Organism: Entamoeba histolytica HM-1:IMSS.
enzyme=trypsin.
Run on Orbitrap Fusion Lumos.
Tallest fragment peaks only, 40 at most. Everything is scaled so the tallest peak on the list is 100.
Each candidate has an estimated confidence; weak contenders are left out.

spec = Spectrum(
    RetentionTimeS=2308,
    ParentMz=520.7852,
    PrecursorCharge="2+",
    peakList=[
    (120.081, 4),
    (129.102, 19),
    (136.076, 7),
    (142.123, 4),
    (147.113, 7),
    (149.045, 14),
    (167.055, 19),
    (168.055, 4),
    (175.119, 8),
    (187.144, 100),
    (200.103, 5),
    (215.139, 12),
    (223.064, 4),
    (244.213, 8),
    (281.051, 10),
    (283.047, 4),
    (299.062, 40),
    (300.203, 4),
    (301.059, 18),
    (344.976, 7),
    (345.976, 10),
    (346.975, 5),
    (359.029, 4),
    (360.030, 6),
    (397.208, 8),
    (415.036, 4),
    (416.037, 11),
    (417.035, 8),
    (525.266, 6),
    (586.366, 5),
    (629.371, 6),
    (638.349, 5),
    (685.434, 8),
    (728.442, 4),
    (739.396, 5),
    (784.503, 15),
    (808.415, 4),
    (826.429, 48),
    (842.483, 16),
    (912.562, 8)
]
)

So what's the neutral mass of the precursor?
Taking the proton mass 1.00728 off the m/z and then multiplying by 2 gives 1039.556 Da.

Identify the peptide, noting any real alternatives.
TISTIQSYK
Posterior probability: 0.99
Lower-ranked matches: n/a

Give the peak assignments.
y1 = 147.113, y3 = 397.208, y4 = 525.266, y5 = 638.349, y6 = 739.396, y7 = 826.429, b2 = 215.139, y1-H2O = 129.102, y7-H2O = 808.415, a2 = 187.144, imm(Y) = 136.076